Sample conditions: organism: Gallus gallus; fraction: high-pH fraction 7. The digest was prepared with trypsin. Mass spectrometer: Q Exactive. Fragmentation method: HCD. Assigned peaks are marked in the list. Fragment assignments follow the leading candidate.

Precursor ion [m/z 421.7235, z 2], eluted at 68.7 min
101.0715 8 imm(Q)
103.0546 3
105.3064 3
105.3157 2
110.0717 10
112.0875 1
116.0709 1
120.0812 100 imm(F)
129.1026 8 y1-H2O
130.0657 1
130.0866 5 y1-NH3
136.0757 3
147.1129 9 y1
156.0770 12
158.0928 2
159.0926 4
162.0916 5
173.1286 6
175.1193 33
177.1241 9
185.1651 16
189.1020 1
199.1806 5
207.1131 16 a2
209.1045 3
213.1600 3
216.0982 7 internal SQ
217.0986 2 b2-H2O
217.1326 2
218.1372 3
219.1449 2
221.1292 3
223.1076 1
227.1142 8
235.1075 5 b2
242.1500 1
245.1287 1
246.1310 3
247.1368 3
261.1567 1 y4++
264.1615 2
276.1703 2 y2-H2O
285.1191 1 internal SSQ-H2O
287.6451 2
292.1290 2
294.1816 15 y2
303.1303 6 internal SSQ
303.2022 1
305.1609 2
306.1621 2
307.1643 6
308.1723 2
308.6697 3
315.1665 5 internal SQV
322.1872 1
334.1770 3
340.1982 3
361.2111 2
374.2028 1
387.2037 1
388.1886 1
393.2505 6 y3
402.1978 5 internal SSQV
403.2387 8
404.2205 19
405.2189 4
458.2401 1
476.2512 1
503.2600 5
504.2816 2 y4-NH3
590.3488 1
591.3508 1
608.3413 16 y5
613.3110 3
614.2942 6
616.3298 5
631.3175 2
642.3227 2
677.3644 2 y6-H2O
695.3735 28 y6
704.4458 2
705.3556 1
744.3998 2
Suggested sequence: FSSQVFK
Assignment confidence: confident
Other possibilities: none
Precursor mass error: -1.1 ppm
Cleavages seen: 6 of 6
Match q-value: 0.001
Precursor neutral mass: 841.432 Da
Residues whose order the peaks leave open: none